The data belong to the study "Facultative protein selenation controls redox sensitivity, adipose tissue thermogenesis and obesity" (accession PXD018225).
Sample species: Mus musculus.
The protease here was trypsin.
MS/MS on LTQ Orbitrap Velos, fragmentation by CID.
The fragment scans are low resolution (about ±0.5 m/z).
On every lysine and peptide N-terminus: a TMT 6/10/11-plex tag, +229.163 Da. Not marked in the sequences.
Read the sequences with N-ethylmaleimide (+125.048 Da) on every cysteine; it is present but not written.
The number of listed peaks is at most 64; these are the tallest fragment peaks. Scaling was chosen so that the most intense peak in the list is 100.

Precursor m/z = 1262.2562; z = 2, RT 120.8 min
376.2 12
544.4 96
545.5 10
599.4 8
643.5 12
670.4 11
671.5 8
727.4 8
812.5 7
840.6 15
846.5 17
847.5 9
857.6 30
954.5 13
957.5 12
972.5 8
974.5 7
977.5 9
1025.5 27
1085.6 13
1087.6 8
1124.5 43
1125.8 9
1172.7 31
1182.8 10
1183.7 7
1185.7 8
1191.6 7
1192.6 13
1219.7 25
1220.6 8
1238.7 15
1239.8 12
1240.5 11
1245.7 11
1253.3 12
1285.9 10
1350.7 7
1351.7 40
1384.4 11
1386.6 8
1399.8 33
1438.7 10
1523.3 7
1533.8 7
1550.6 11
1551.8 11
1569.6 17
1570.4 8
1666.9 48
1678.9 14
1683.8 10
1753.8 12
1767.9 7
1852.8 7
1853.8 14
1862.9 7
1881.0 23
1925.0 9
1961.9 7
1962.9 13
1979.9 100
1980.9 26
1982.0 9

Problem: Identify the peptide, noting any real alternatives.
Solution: LQQAGLNAVNISLDTLVPAK (0.99)

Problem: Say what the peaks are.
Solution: [(376.2, "y1"), (544.4, "y3"), (545.5, "y3 M+1"), (599.4, "b3"), (643.5, "y4 or y10++"), (670.4, "b4"), (727.4, "b5"), (812.5, "a6"), (840.6, "b6"), (857.6, "y6"), (954.5, "b7"), (972.5, "y7"), (1025.5, "b8"), (1085.6, "y8"), (1124.5, "b9"), (1172.7, "y9"), (1238.7, "b10"), (1239.8, "b10 M+1"), (1253.3, "p-H2O++"), (1285.9, "y10"), (1351.7, "b11"), (1399.8, "y11"), (1438.7, "b12"), (1533.8, "b13-H2O"), (1551.8, "b13"), (1666.9, "b14"), (1683.8, "y14"), (1767.9, "b15"), (1862.9, "b16-H2O"), (1881.0, "b16"), (1925.0, "y17"), (1979.9, "b17"), (1980.9, "b17 M+1")]